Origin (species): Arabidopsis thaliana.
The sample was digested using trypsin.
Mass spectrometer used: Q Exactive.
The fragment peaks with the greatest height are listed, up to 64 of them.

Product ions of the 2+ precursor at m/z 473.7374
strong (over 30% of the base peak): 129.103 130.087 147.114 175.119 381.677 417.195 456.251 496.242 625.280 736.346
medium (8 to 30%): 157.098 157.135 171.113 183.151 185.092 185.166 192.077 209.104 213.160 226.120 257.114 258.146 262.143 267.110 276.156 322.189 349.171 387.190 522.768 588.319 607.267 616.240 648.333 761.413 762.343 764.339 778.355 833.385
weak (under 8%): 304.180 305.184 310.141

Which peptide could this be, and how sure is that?
IAHEFSDK
Assignment confidence: near certain

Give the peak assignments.
- 147.114: y1
- 262.143: y2
- 349.171: y3
- 496.242: y4
- 625.280: y5
- 762.343: y6
- 381.677: y6²⁺
- 833.385: y7
- 417.195: y7²⁺
- 322.189: b3
- 226.120: b4²⁺
- 129.103: y1-H2O
- 130.087: y1-NH3
- 607.267: y5-H2O
- 304.180: b3-H2O
- 157.135: a2
- 209.104: int. AH
- 267.110: int. HE